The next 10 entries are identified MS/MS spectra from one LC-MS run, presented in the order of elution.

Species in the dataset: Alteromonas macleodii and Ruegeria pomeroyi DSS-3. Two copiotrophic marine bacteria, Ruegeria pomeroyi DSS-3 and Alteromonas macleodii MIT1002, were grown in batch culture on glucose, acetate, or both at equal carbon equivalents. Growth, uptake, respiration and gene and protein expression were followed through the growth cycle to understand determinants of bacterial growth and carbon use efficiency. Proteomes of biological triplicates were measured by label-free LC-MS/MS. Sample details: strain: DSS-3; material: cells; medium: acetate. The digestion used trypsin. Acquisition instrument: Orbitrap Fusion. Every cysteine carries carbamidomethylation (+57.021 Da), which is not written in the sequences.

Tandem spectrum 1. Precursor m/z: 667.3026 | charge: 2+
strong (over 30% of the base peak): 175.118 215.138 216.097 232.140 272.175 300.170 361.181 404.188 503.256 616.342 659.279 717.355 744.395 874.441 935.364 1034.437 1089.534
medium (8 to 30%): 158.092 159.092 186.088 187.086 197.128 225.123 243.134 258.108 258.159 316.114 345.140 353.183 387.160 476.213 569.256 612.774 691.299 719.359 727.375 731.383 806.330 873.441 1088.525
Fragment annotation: 175.118 y1, 361.181 y3, 476.213 y4, 691.299 y6, 806.330 y7, 935.364 y8, 1034.437 y9, 300.170 b2, 158.092 y1-17, 272.175 a2, 159.092 immonium W
Ranked matches:
* IWVEDQSN[+0.9840]GER | 98%
Backbone bonds with an ion: 7 of 10; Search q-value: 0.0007

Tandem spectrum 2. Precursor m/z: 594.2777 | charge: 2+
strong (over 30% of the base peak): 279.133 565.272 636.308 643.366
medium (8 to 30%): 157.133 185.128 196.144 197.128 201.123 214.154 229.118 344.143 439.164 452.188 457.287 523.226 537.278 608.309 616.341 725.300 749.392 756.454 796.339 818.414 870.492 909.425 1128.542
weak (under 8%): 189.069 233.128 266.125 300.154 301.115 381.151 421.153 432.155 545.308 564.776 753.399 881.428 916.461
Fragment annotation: 279.133 y2, 439.164 y3, 185.128 b2, 300.154 b3, 565.272 b6, 636.308 b7, 749.392 b8, 909.425 b9, 421.153 y3-18, 157.133 a2, 537.278 a6, 881.428 a9, 266.125 int. AGH, 381.151 int. DAGH
Ranked matches:
* IADAGHAICPY | 99%
Backbone bonds with an ion: 6 of 10; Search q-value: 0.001

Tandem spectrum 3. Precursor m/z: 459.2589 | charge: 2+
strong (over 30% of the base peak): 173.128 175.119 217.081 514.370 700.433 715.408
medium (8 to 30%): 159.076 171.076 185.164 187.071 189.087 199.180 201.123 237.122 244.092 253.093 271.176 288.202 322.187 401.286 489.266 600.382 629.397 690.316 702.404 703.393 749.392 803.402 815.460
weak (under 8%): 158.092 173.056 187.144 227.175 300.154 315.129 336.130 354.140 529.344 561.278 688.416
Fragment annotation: 175.119 y1, 288.202 y2, 401.286 y3, 514.370 y4, 629.397 y5, 700.433 y6, 815.460 y7, 217.081 b2, 158.092 y1-17, 271.176 y2-17, 189.087 a2, 159.076 int. DA-28, 187.071 int. DA, 199.180 int. LI-28, 227.175 int. LI, 300.154 int. ADL
Ranked matches:
* TDADLILR selected as M+1 | 99%
Backbone bonds with an ion: 7 of 7; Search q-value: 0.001

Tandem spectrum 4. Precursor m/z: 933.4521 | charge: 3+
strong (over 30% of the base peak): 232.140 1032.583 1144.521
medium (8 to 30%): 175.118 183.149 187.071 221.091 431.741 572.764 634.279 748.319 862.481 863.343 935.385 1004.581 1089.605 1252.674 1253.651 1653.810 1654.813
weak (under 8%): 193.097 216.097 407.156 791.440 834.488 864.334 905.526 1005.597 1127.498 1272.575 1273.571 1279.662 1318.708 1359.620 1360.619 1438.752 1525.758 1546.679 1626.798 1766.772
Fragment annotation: 175.118 y1, 232.140 y2, 634.279 y6, 748.319 y7, 863.343 y8, 1144.521 y11, 572.764 y11^2, 1272.575 y12, 1359.620 y13, 791.440 b7, 862.481 b8, 431.741 b8^2, 1032.583 b10, 1089.605 b11, 1252.674 b12, 1438.752 b14, 1525.758 b15, 1653.810 b16, 1127.498 y11-17, 1004.581 a10, 187.071 int. GE, 193.097 int. GY-28, 216.097 int. SQ, 221.091 int. GY, 407.156 int. GYGE, 1273.571 y12+i, 1360.619 y13+i, 1654.813 b16+i
Ranked matches:
* RVLTASYAAVGYGESQPIADNGTEDGR selected as M+1 | 99%
Backbone bonds with an ion: 13 of 26; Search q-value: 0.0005

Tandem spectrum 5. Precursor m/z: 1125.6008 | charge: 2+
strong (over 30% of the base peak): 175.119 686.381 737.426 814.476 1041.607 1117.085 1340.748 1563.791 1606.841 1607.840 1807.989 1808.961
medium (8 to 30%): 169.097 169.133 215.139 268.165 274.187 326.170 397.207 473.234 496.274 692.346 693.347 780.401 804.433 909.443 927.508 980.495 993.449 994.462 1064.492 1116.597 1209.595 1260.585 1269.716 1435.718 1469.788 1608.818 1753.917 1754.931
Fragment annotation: 175.119 y1, 274.187 y2, 686.381 y6, 814.476 y7, 1041.607 y9, 1269.716 y11, 1340.748 y12, 1469.788 y13, 1606.841 y14, 1753.917 y15, 169.097 b2, 268.165 b3, 397.207 b4, 496.274 b5, 780.401 b7, 909.443 b8, 1435.718 b13, 326.170 int. PVE, 1607.840 y14+i, 1754.931 y15+i
Ranked matches:
* APVEVFHEALDNIKPSVEVR selected as M+1 | 99%
Backbone bonds with an ion: 13 of 19; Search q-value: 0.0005

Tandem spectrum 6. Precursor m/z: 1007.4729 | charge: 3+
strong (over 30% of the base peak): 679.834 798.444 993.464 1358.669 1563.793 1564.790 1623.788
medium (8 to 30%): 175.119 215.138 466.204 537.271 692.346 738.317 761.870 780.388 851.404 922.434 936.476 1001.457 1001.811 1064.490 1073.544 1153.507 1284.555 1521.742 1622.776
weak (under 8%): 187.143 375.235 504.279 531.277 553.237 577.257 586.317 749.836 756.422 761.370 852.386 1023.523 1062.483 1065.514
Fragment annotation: 175.119 y1, 375.235 y3, 504.279 y4, 780.388 y6, 936.476 y8, 1073.544 y9, 537.271 y9^2, 1358.669 y12, 679.834 y12^2, 1521.742 y13, 761.370 y13^2, 1622.776 y14, 466.204 b4, 553.237 b5, 738.317 b7, 851.404 b8, 922.434 b9, 993.464 b10, 1153.507 b11, 577.257 b11^2, 1284.555 b12, 749.836 b14^2, 1001.457 p-17^3, 187.143 int. IT-28, 215.138 int. IT, 761.870 y13^2+i, 1623.788 y14+i
Ranked matches:
* AEQHSANLAACMITYPSTHGVFEETVR selected as M+1 | 99%
Backbone bonds with an ion: 17 of 26; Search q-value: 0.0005

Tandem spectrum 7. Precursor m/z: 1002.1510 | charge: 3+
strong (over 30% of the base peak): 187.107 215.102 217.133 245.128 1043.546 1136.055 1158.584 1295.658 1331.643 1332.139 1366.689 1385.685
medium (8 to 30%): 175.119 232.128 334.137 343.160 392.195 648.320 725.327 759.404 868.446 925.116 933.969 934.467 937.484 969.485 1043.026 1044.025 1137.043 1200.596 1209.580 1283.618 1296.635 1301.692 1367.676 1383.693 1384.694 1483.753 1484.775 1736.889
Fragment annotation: 175.119 y1, 759.404 y7, 1043.546 y10, 1158.584 y11, 1295.658 y12, 648.320 y12^2, 1366.689 y13, 868.446 y18^2, 933.969 y19^2, 969.485 y20^2, 1043.026 y21^2, 1136.055 y23^2, 1209.580 y24^2, 1331.643 y26^2, 215.102 b2, 343.160 b3, 1200.596 y24-18^2, 187.107 a2, 217.133 int. PF-28, 245.128 int. PF, 334.137 int. FGE, 392.195 int. PFF, 725.327 int. PFFGEF, 934.467 y19^2+i, 1332.139 y26^2+i
Ranked matches:
* DVQPFFGEFAMGGAAIAHN[+0.9840]GNITNANALR | 98%
Backbone bonds with an ion: 14 of 28; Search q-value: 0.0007

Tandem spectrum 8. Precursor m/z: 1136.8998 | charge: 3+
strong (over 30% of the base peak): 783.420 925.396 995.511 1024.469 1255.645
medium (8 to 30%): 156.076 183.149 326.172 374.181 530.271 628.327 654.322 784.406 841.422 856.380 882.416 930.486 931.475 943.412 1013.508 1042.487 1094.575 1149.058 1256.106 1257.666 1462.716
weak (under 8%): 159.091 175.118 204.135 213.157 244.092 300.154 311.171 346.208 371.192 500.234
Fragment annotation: 156.076 y1, 374.181 y3, 530.271 y5, 783.420 y8, 930.486 y9, 1255.645 y12, 628.327 y12^2, 1149.058 y22^2, 213.157 b2, 841.422 b8, 1013.508 b10, 995.511 b10-18, 1094.575 b11-18, 300.154 int. GEL, 311.171 int. PGVG, 326.172 int. PID, 371.192 int. AGEL, 654.322 int. PPTWTA, 159.091 immonium W
Ranked matches:
* IVAGELEEATVPPTWTASDSVPIDFPGVGVFAH | 90%
Backbone bonds with an ion: 10 of 32; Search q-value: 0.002

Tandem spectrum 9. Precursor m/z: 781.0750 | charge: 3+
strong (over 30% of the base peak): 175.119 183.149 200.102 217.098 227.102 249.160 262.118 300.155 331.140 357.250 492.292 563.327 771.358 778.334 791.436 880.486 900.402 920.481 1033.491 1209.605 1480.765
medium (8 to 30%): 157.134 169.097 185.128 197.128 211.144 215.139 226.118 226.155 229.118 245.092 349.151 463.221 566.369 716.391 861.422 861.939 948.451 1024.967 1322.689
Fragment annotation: 880.486 y8, 1209.605 y11, 1322.689 y12, 1480.765 y14, 262.118 b2, 349.151 b3, 245.092 b2-17, 331.140 b3-18, 300.155 int. DAL
Ranked matches:
* FNSVDALISALEEAPSGEHLLK selected as M+1 | 90%
Backbone bonds with an ion: 6 of 21; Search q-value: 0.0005

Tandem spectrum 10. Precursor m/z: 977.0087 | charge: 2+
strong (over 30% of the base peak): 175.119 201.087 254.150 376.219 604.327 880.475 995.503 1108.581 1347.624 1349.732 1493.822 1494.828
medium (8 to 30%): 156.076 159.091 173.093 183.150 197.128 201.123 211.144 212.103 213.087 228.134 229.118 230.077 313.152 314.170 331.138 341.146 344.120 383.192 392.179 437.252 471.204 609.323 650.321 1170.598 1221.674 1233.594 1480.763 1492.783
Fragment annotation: 376.219 y3, 604.327 y5, 880.475 y7, 995.503 y8, 1108.581 y9, 1221.674 y10, 1349.732 y12, 1480.763 y13, 201.087 b2, 314.170 b3, 383.192 b4-18, 173.093 a2, 201.123 int. LS, 229.118 int. ID, 392.179 int. IDY
Ranked matches:
* AELSAMGALIDYLDITQK selected as M+1 | 99%
Backbone bonds with an ion: 10 of 17; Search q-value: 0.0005